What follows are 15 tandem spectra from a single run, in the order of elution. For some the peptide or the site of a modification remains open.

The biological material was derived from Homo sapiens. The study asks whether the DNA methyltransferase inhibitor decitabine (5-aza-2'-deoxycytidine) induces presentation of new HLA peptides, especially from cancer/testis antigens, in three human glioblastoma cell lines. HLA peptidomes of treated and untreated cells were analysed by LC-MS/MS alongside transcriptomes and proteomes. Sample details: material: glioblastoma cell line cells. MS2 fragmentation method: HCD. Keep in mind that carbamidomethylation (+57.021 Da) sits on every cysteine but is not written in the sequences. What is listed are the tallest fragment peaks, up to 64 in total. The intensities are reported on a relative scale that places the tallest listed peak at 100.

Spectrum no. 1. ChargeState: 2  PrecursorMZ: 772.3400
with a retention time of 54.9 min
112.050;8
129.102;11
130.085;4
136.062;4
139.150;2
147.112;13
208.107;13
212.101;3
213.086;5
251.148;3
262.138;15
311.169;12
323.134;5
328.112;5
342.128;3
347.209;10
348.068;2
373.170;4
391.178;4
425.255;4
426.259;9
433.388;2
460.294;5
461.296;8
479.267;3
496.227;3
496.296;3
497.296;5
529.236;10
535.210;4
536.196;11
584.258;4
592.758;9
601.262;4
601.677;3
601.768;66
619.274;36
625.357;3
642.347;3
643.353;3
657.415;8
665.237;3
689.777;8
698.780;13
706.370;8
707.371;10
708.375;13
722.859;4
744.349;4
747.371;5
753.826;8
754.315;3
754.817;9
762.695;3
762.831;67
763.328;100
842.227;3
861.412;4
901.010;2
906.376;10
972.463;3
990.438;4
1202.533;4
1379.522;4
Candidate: QPDPDENKPMEDK with an M+1 precursor
Certainty: good
Chemical formula: C63H99N17O26S | Protein: Calpastatin (CAST, P20810) | Location: 582-594 | Neutral mass: 1542.665 Da (M+1 peak)
What each peak is: 129.10 y1-H2O; 130.09 y1-NH3; 147.11 y1; 208.11 b2-H2O; 213.09 internal-PD; 262.14 y2; 323.13 b3-H2O; 328.11 internal-DPD; 342.13 internal-PDE; 373.17 y3-H2O; 391.18 y3; 535.21 b5-H2O; 536.20 b5-NH3; 592.76 y10-H2O^2; 601.26 y5-H2O; 601.77 y10^2; 619.27 y5; 665.24 b6-NH3; 689.78 b12-H2O^2; 698.78 b12^2; 747.37 y6; 762.83 parent-H2O^2; 763.33 parent-NH3^2; 861.41 y7; 906.38 b8-H2O; 972.46 y8-H2O; 990.44 y8; 1202.53 y10; 1379.52 b12-NH3

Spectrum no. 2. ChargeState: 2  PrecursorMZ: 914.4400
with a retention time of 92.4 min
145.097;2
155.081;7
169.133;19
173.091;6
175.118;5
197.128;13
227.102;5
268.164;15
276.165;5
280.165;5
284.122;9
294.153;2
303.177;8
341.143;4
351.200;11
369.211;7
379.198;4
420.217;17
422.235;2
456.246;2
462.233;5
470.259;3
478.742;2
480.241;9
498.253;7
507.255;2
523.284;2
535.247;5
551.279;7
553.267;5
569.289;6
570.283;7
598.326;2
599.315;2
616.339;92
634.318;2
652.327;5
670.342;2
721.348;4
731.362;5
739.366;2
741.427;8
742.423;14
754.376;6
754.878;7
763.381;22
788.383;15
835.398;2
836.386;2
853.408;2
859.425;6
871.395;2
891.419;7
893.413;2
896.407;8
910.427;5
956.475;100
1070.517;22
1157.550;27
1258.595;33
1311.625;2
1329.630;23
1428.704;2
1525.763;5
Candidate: ATEPVATSNPAGDPVGSTR with an M+1 precursor
Certainty: good
Chemical formula: C75H123N23O30 | Protein: Inverted formin-2 (INF2, Q27J81) | Location: 1010-1028 | Neutral mass: 1826.865 Da (M+1 peak)
What each peak is: 145.10 a2; 155.08 b2-H2O; 169.13 internal-PV-CO; 173.09 b2; 175.12 y1; 197.13 internal-PV; 227.10 internal-EP; 268.16 internal-PVA; 276.17 y2; 284.12 b3-H2O; 341.14 internal-PAGD; 369.21 internal-PVAT; 420.22 y4; 456.25 internal-PVATS; 470.26 a5; 478.74 y10^2; 480.24 b5-H2O; 498.25 b5; 551.28 b6-H2O; 569.29 b6; 570.28 internal-PVATSN; 598.33 y6-H2O; 599.32 y6-NH3; 616.34 y6; 652.33 b7-H2O; 670.34 b7; 731.36 y7; 739.37 b8-H2O; 754.38 y16-H2O^2; 754.88 y16-H2O^2+i; 763.38 y16^2; 788.38 y8; 853.41 b9-H2O; 859.43 y9; 956.48 y10; 1070.52 y11; 1157.55 y12; 1258.60 y13; 1311.63 y14-H2O; 1329.63 y14; 1428.70 y15; 1525.76 y16

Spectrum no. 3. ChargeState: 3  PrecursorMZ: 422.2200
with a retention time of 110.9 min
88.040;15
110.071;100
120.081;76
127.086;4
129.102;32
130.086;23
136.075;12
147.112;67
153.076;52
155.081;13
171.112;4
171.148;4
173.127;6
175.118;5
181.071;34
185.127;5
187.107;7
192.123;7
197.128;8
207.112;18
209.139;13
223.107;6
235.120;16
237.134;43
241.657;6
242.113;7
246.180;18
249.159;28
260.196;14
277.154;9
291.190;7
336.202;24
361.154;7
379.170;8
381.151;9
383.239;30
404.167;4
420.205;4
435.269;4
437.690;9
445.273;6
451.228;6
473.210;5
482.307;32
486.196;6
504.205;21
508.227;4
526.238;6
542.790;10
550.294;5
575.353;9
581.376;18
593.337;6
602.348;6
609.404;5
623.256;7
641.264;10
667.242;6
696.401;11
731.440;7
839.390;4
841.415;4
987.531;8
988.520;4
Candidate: [+43.0058]-HPGSFDVVHVK
Certainty: firm
Chemical formula: C57H85N17O16 | Neutral mass: 1263.638 Da
What each peak is: 88.04 immonium D; 110.07 immonium H; 120.08 immonium F; 127.09 internal-PG-CO; 129.10 y1-H2O; 130.09 y1-NH3; 147.11 y1; 153.08 a1; 155.08 internal-PG; 181.07 b1; 192.12 y3^2; 209.14 internal-VH-CO; 237.13 internal-VH; 241.66 y4^2; 242.11 internal-PGS; 246.18 y2; 291.19 y5^2; 336.20 internal-VVH; 383.24 y3; 404.17 b4-H2O; 435.27 internal-VVHV; 451.23 internal-DVVH; 482.31 y4; 504.21 internal-PGSFD; 542.79 y10^2; 581.38 y5; 696.40 y6; 987.53 y9

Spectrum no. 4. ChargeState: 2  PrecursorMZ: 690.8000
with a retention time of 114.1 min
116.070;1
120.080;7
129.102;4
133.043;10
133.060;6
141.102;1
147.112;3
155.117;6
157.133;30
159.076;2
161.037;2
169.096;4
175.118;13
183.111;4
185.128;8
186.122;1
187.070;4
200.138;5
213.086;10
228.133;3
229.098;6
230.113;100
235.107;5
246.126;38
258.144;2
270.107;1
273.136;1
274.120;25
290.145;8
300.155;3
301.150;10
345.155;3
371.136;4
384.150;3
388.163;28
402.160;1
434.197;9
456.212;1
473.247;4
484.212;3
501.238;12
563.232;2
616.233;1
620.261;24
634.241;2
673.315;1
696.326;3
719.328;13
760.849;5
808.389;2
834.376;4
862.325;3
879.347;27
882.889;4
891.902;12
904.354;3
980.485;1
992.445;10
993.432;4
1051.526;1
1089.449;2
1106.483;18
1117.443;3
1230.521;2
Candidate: CLNICVGESGDR with an M+1 precursor
Certainty: good
Chemical formula: C53H90N18O21S2 | Protein: Large ribosomal subunit protein uL5 (RPL11, P62913) | Location: 21-32 | Neutral mass: 1379.585 Da (M+1 peak)
What each peak is: 133.04 a1; 159.08 internal-GE-CO; 175.12 y1; 187.07 internal-GE; 200.14 internal-LN-CO; 228.13 internal-LN; 246.13 a2; 274.12 b2; 290.15 y2; 371.14 b3-NH3; 388.16 b3; 434.20 y4; 620.26 y6; 719.33 y7; 862.33 y8-NH3; 992.45 y9; 1089.45 y10-NH3; 1106.48 y10

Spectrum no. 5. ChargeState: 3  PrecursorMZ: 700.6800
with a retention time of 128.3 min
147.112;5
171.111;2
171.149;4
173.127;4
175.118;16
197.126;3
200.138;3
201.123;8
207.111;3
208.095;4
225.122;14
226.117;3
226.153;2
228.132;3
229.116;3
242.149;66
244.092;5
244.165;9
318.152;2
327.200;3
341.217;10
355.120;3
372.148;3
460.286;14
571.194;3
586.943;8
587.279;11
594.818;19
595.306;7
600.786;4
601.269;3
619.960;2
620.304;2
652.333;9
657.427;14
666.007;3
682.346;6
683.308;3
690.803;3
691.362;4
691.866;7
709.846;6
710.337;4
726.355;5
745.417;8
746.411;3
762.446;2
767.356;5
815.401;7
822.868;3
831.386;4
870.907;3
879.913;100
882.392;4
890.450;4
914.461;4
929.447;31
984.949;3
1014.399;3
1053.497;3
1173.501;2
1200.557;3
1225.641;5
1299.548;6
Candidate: IQVPQDDDARTDAVDSVVR with an M+1 precursor
Certainty: good
Chemical formula: C86H143N27O34 | Protein: Staphylococcal nuclease domain-containing protein 1 (SND1, Q7KZF4) | Location: 801-819 | Neutral mass: 2099.018 Da (M+1 peak)
What each peak is: 171.11 internal-AV; 175.12 y1; 197.13 internal-VP; 200.14 internal-QV-CO; 225.12 b2-NH3; 226.12 internal-PQ; 228.13 internal-QV; 242.15 b2; 244.09 internal-QD; 341.22 b3; 460.29 y4; 571.19 internal-PQDDD; 586.94 y16^3; 587.28 y16^3+i; 594.82 y11^2; 620.30 b11^2; 652.33 y12^2; 709.85 y13^2; 745.42 y7; 767.36 y14^2; 822.87 y15-NH3^2; 831.39 y15^2; 870.91 y16-H2O^2; 879.91 y16^2; 929.45 y17^2

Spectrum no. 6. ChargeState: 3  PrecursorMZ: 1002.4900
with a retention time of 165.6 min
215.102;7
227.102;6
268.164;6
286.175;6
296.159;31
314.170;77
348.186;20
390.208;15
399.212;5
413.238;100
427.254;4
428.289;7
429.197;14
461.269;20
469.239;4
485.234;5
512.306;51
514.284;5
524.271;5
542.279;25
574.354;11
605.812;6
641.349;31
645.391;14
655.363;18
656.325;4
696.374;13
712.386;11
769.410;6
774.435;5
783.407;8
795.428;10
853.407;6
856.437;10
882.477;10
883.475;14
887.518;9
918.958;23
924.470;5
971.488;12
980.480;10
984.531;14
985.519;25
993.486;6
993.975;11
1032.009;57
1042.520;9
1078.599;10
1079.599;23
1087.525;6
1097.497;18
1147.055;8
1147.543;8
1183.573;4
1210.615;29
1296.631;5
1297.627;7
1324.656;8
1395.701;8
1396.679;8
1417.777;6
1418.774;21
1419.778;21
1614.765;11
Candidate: [+43.0058]-ATVVVEATEPEPSGSIANPAASTSPSLSHR
Certainty: good
Chemical formula: C126H205N37O48 | Protein: Microtubule-associated protein 1B (MAP1B, P46821) | Location: 2-31 | Neutral mass: 3004.448 Da
What each peak is: 399.21 y3; 427.25 internal-VVVE; 605.81 y12^2; 696.37 y6; 783.41 y7; 918.96 y19^2; 971.49 y9; 1032.01 y21^2; 1042.52 y10; 1087.53 y22-H2O^2; 1147.06 y23^2; 1210.62 y12; 1296.63 y26^2; 1324.66 y13; 1395.70 y14

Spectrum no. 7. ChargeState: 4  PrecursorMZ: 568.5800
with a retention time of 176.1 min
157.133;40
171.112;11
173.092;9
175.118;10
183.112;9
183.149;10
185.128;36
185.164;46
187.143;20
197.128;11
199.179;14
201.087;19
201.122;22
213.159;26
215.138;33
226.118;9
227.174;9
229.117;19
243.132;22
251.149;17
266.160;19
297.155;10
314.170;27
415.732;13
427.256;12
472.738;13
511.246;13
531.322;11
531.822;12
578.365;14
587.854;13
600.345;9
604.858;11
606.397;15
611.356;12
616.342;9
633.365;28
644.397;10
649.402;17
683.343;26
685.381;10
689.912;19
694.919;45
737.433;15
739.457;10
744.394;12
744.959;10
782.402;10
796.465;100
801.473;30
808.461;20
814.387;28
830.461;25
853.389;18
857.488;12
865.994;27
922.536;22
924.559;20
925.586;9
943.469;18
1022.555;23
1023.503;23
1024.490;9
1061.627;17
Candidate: IAELLENVTLIHKPVSLQPR with an M+1 precursor
Certainty: fair
Other candidates: IAELLEN[+0.9840]VTLIHKPVSLQPR (speculative)
Deamidation and a 13C precursor both add about 1 Da.
Protein: Ubiquitin carboxyl-terminal hydrolase 10 (USP10, Q14694) | Location: 396-415 | Neutral mass: 2270.291 Da (M+1 peak)
What each peak is, assuming the first: 157.13 a2; 175.12 y1; 185.13 b2; 314.17 b3; 427.26 b4; 587.85 y10^2; 600.35 y5; 644.40 y11^2; 694.92 y12^2; 796.47 y7; 801.47 y14^2; 857.49 y15-NH3^2; 865.99 y15^2; 922.54 y16^2; 924.56 y8; 1061.63 y9

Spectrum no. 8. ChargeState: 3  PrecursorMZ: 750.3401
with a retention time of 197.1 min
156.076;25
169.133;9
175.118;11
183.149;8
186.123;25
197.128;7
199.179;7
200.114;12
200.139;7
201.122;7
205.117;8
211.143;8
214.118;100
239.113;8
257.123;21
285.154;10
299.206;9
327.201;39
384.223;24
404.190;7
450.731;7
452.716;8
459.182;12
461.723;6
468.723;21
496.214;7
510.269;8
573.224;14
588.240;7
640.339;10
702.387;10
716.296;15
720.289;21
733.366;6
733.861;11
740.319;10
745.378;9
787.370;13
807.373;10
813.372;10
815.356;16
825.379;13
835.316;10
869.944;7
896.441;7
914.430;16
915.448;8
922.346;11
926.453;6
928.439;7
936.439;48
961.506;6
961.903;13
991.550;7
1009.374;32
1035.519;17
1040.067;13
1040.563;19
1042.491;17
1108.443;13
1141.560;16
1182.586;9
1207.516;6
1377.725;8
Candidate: [+43.0058]-GILGYTEHQVVSSDFNSDTH
Certainty: firm
Chemical formula: C96H141N27O36 | Protein: Glyceraldehyde-3-phosphate dehydrogenase (GAPDH, P04406) | Location: 272-291 | Neutral mass: 2247.998 Da
What each peak is: 156.08 y1; 186.12 a2; 214.12 b2; 239.11 y2-H2O; 257.12 y2; 299.21 a3; 327.20 b3; 384.22 b4; 459.18 y4; 496.21 internal-TEHQ; 573.22 y5; 720.29 y6; 835.32 y7; 914.43 b8; 922.35 y8; 961.90 y17^2; 1009.37 y9; 1042.49 b9; 1108.44 y10; 1141.56 b10; 1207.52 y11

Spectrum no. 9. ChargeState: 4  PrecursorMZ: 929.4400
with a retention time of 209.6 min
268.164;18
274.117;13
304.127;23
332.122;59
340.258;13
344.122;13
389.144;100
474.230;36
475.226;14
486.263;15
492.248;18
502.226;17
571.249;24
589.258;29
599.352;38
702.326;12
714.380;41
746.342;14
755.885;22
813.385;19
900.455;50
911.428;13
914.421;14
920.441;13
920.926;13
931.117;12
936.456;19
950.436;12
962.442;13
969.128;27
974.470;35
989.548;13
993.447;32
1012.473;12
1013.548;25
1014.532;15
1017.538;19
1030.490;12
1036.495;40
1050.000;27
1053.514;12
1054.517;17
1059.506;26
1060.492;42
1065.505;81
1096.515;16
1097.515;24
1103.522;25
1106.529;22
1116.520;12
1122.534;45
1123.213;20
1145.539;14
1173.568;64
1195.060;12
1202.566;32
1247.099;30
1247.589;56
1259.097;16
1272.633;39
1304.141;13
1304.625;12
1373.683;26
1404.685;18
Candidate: EGYGLSWNSNLSGHLLSASDDHTVCLWDINAGPK with an M+1 precursor
Certainty: good
Chemical formula: C162H241N45O54S | Protein: Histone-binding protein RBBP7 (RBBP7, Q16576) | Location: 178-211 | Neutral mass: 3713.731 Da (M+1 peak)
What each peak is: 274.12 internal-SW; 332.12 b3-H2O; 389.14 b4-H2O; 486.26 y5; 502.23 b5-H2O; 589.26 b6-H2O; 599.35 y6; 714.38 y7; 755.89 y13^2; 813.39 y14^2; 900.46 y8; 914.42 y16^2; 936.46 y26^3; 974.47 y27^3; 993.45 y18^2; 1013.55 y9; 1036.50 y28^3; 1050.00 y19^2; 1065.51 y29^3; 1097.52 y20-H2O^2; 1106.53 y20^2; 1173.57 y10; 1195.06 y22-NH3^2; 1247.10 y23^2; 1272.63 y11; 1373.68 y12

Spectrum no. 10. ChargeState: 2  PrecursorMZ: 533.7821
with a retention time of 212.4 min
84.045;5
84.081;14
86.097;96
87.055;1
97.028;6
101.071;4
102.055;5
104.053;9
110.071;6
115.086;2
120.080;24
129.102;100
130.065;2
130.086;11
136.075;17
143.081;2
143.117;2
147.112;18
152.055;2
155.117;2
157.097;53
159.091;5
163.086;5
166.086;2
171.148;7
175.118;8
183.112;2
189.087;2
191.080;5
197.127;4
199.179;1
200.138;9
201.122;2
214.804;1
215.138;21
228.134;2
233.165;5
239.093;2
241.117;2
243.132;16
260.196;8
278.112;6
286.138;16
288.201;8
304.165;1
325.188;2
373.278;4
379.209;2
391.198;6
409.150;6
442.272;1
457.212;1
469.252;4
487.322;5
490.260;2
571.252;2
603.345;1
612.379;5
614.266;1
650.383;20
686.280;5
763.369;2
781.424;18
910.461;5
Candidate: [+43.0058]-LEMYNILK
Certainty: firm
Chemical formula: C48H79N11O14S | Protein: Threonine--tRNA ligase 1, cytoplasmic (TARS1, P26639) | Location: 58-65 | Neutral mass: 1065.550 Da
What each peak is: 84.05 immonium E-H2O; 84.08 immonium K-NH3; 86.10 immonium L/I; 87.06 immonium N; 102.06 immonium E; 104.05 immonium M; 129.10 a1; 130.09 y1-NH3; 136.08 immonium Y; 147.11 y1; 157.10 b1; 200.14 internal-NI-CO; 228.13 internal-NI; 260.20 y2; 278.11 internal-YN; 286.14 b2; 373.28 y3; 391.20 internal-YNI; 409.15 internal-MYN; 487.32 y4; 650.38 y5; 781.42 y6; 910.46 y7

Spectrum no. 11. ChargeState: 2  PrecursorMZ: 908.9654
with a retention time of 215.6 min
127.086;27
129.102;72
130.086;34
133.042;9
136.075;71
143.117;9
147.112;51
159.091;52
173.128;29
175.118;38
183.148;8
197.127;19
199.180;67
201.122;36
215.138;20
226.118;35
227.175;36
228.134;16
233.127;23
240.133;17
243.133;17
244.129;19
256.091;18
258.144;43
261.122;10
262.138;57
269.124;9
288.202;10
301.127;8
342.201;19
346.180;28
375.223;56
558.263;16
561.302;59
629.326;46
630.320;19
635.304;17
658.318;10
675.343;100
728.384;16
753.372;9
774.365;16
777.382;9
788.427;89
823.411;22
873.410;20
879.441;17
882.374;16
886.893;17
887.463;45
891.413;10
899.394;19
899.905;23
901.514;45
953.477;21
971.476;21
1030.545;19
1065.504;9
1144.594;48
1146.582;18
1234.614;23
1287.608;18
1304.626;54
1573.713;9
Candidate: [+43.0058]-ILDKCNEIINWLDK
Certainty: tentative
Other candidates: ILDK[+43.0058]CNEIINWLDK (tentative)
The doubt is over which residue is modified.
Protein: Heat shock cognate 71 kDa protein (HSPA8, P11142) | Location: 570-583 | Neutral mass: 1815.916 Da
What each peak is, assuming the first: 129.10 a1; 130.09 y1-NH3; 133.04 immonium C(cam); 147.11 y1; 159.09 immonium W; 199.18 internal-II-CO; 215.14 internal-EI-CO; 227.18 internal-II; 228.13 internal-IN; 243.13 internal-EI; 244.13 y2-H2O; 262.14 y2; 301.13 internal-NW; 375.22 y3; 561.30 y4; 658.32 y5-NH3; 675.34 y5; 788.43 y6; 899.39 b7-NH3; 901.51 y7; 1030.55 y8; 1144.59 y9; 1287.61 y10-NH3; 1304.63 y10

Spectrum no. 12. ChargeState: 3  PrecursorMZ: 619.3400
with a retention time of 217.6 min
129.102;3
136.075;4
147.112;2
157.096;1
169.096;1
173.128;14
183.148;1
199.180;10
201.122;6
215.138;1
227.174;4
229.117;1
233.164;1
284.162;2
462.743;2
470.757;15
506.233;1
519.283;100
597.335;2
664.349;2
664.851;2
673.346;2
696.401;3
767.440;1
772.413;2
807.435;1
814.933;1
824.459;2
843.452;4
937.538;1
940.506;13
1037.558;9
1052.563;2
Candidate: LLTSLFQDLQVEALHK with an M+1 precursor
Certainty: fair
Other candidates: LLTSLFQ[+0.9840]DLQVEALHK (speculative)
Deamidation and a 13C precursor both add about 1 Da.
Protein: E3 ubiquitin-protein ligase UBR4 (UBR4, Q5T4S7) | Location: 483-498 | Neutral mass: 1854.998 Da (M+1 peak)
What each peak is, assuming the first: 129.10 y1-H2O; 147.11 y1; 199.18 a2; 227.17 b2; 597.34 y5; 664.35 y11^2; 664.85 y11^2+i; 696.40 y6; 807.44 y7-NH3; 814.93 y14^2; 824.46 y7; 937.54 y8; 1052.56 y9

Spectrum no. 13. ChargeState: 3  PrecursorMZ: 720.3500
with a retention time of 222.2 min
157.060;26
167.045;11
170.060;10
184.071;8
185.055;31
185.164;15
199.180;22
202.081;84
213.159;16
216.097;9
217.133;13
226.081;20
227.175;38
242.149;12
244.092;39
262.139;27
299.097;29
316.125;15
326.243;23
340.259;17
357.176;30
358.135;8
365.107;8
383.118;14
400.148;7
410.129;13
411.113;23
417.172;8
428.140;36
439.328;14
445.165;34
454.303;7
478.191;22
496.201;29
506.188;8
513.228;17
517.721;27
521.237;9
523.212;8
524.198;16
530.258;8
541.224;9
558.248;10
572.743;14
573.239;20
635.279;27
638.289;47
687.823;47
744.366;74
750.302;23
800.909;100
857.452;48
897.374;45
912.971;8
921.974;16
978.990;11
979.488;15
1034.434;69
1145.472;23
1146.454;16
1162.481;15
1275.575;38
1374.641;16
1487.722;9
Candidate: SNNEIILVLQHFDNCVDK with an M+1 precursor
Certainty: fair
Other candidates: SNN[+0.9840]EIILVLQHFDNCVDK (speculative)
Deamidation and a 13C precursor both add about 1 Da.
Protein: Spermatogenesis-associated serine-rich protein 2 (SPATS2, Q86XZ4) | Location: 47-64 | Neutral mass: 2158.028 Da (M+1 peak)
What each peak is, assuming the first: 184.07 b2-H2O; 185.06 b2-NH3; 185.16 internal-LV-CO; 199.18 internal-II-CO; 202.08 b2; 213.16 internal-LV; 216.10 internal-NE-CO; 226.08 internal-NE-H2O; 227.18 internal-II; 242.15 internal-LQ; 244.09 internal-NE; 262.14 y2; 299.10 b3-NH3; 316.13 b3; 326.24 internal-ILV; 340.26 internal-IIL; 357.18 internal-NEI; 358.14 internal-NNE; 417.17 a4; 428.14 b4-NH3; 439.33 internal-IILV; 445.17 b4; 454.30 internal-LVLQ; 517.72 y8^2; 521.24 y4; 530.26 a5; 541.22 b5-NH3; 558.25 b5; 572.74 y9-H2O^2; 573.24 y9-NH3^2; 635.28 y5; 638.29 y10^2; 687.82 y11^2; 744.37 y12^2; 750.30 y6; 800.91 y13^2; 857.45 y14^2; 897.37 y7; 912.97 y15-H2O^2; 921.97 y15^2; 978.99 y16^2; 979.49 y16^2+i; 1034.43 y8; 1145.47 y9-NH3; 1162.48 y9; 1275.58 y10; 1374.64 y11; 1487.72 y12

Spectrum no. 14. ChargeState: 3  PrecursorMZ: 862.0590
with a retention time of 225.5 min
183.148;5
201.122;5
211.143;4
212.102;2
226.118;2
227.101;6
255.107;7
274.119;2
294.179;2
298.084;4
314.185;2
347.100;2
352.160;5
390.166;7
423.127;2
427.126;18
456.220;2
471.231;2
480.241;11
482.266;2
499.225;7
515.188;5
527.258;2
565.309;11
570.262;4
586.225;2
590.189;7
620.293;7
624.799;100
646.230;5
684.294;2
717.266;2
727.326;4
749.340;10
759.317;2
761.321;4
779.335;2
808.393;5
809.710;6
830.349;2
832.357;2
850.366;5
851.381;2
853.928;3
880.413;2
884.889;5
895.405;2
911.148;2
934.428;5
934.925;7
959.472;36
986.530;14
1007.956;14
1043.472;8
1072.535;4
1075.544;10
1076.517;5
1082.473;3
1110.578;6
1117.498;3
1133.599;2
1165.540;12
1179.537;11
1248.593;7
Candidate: [+43.0058]-GGPPFAFVEFEDPRDAEDAVYGR
Certainty: good
Chemical formula: C116H162N30O38 | Protein: Serine/arginine-rich splicing factor 1 (SRSF1, Q07955) | Location: 52-74 | Neutral mass: 2583.155 Da
What each peak is: 255.11 b3; 352.16 b4; 471.23 a5; 499.23 b5; 565.31 y5; 570.26 b6; 624.80 y11^2; 684.29 internal-PRDAED; 809.71 y21^3; 880.41 y8; 884.89 y15^2; 934.43 y16^2; 934.93 y16^2+i; 1007.96 y17^2; 1043.47 y18^2; 1165.54 y20^2; 1248.59 y11

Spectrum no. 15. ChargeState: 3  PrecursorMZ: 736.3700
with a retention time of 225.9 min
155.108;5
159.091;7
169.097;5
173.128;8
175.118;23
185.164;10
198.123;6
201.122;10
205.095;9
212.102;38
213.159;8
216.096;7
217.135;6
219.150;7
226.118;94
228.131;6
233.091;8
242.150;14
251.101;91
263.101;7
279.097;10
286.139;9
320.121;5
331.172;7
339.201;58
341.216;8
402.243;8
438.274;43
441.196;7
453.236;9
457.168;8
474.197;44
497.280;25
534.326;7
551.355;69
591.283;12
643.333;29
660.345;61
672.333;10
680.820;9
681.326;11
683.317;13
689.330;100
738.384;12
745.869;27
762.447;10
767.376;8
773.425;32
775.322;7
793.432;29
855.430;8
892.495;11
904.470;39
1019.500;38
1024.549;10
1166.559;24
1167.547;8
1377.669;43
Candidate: DYPQLVLPNFDMLYNHVK with an M+1 precursor
Certainty: good
Chemical formula: C103H152N24O28S | Protein: Exportin-5 (XPO5, Q9HAV4) | Location: 614-631 | Neutral mass: 2206.088 Da (M+1 peak)
What each peak is: 185.16 internal-LV-CO; 198.12 internal-PQ-CO; 212.10 internal-PN; 213.16 internal-LV; 226.12 internal-PQ; 242.15 internal-QL; 251.10 a2; 263.10 internal-FD; 279.10 b2; 339.20 internal-PQL; 341.22 internal-QLV; 474.20 internal-PNFD; 497.28 y4; 551.36 internal-PQLVL; 660.35 y5; 680.82 y11-NH3^2; 681.33 y11-NH3^2+i; 689.33 y11^2; 745.87 y12^2; 773.43 y6; 904.47 y7; 1019.50 y8; 1166.56 y9; 1377.67 y11